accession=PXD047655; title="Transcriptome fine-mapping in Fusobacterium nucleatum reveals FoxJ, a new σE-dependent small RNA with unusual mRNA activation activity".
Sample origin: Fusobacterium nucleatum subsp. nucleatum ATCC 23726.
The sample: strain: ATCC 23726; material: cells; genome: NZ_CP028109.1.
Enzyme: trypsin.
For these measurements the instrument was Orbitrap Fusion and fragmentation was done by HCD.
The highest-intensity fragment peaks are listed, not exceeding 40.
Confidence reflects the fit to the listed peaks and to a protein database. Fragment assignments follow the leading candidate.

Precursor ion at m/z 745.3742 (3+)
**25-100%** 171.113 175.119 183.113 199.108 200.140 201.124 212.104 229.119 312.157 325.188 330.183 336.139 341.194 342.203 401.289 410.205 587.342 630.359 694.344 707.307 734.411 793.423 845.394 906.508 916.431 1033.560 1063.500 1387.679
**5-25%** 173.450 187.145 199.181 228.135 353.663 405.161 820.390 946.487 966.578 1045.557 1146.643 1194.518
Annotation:
341.19: y3 +HGK
845.39: y8
916.43: y9 +A
1063.50: y10 +F
1387.68: y13 +PNI
694.34: y13^2
201.12: b2 +IS
183.11: b2-H2O
330.18: b3-H2O
325.19: int. PNI
336.14: int. FMG
410.21: int. PTPN
What it could be:
1. ISFMGLPTPNIFAGGENFHGK	90%
Modifications: none | Calculated monoisotopic mass: 2233.0990 Da | Precursor error: +0.8 ppm | Bonds covered: 6 of 20 | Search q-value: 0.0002 | From protein: Peptidase T (pepT, P58794) | Protein's organism: Fusobacterium nucleatum | Measured neutral mass: 2233.101 Da | Residues whose order the peaks leave open: I1-S2, F3-T8, P9-I11, G14-F18, H19-K21
Probably mixed in: QVEETHIMENIIYNDLIR, 3+, precursor 744.04. Ions: y1 175.12, b2 228.14, y3 401.29, y5 630.36, y6 793.42, y7 906.51